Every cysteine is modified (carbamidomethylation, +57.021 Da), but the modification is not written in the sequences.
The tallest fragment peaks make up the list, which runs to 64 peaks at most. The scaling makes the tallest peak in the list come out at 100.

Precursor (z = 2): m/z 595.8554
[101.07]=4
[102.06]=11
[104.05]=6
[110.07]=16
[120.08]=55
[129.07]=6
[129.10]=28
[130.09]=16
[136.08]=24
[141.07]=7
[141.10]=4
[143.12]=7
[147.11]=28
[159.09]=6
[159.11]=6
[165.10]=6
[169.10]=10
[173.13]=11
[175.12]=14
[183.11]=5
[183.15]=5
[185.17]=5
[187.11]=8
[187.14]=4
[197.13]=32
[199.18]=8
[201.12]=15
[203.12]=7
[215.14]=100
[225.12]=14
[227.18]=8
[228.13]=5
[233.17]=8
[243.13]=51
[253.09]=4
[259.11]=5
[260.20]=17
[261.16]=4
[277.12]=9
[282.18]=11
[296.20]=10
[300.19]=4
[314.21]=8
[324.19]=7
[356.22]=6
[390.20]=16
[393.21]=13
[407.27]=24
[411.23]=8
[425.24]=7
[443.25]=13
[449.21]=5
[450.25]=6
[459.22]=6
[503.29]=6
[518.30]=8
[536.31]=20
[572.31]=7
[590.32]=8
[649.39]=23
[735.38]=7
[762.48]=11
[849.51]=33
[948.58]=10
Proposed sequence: ELVSLIEFLK
Posterior probability: 99%
Molecular formula: C57H95N11O16
Calculated monoisotopic mass: 1189.6958 Da
Precursor error: +0.4 ppm
Matched intensity: 73%
Cleavages seen: 8 of 9
Protein match: Dynein axonemal heavy chain 3 (DNAH3, Q8TD57)
Position in protein: 721-730
Taxon: Homo sapiens
Identified fragments: 102.06 a1, 120.08 F immonium, 129.10 y1-H2O, 130.09 y1-NH3, 147.11 y1, 159.11 internal VS-CO, 169.10 internal VS-H2O, 173.13 internal SL-CO, 183.11 internal SL-H2O, 187.11 internal VS, 199.18 internal LI-CO, 201.12 internal SL, 215.14 a2, 225.12 b2-H2O, 227.18 internal LI, 233.17 internal FL-CO, 243.13 b2, 259.11 internal EF-H2O, 260.20 y2, 261.16 internal FL, 277.12 internal EF, 282.18 internal LVS-H2O, 300.19 internal LVS, 314.21 a3, 324.19 b3-H2O, 356.22 internal LIE, 390.20 internal IEF, 407.27 y3, 411.23 b4-H2O, 443.25 internal SLIE, 503.29 internal LIEF, 518.30 y4-H2O, 536.31 y4, 649.39 y5, 762.48 y6, 849.51 y7, 948.58 y8

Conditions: Species sampled: Homo sapiens. Enzymatic digestion was performed using trypsin. Fragmentation by HCD.